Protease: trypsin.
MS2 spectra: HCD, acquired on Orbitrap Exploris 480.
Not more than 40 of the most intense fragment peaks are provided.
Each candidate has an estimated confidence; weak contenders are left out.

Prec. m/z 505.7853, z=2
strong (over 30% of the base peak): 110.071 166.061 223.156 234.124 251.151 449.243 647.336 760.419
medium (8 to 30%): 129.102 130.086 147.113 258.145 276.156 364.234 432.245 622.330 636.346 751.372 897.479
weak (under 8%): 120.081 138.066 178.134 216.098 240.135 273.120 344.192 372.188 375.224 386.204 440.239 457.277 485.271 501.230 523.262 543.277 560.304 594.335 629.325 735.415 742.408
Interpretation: IHLSQGVEK
Est. probability: 99%
Could also be: none in contention
PTMs: none | Formula: C44H75N13O14 | Calculated monoisotopic mass: 1009.5556 Da | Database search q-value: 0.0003 | Order taken from the database: none
Fragment annotation: 110.071 [Imm-H]; 129.102 [y1-H2O]; 130.086 [y1-NH3]; 147.113 [y1]; 216.098 [int(SQ)]; 223.156 [a2]; 251.151 [b2]; 258.145 [y2-H2O]; 273.120 [int(SQG)]; 276.156 [y2]; 364.234 [b3]; 372.188 [int(SQGV)]; 375.224 [y3]; 386.204 [int(LSQG)]; 432.245 [y4]; 440.239 [y8-H2O 2+]; 449.243 [y8 2+]; 543.277 [y5-NH3]; 560.304 [y5]; 629.325 [y6-H2O]; 636.346 [b6]; 647.336 [y6]; 735.415 [b7]; 742.408 [y7-H2O]; 760.419 [y7]; 897.479 [y8]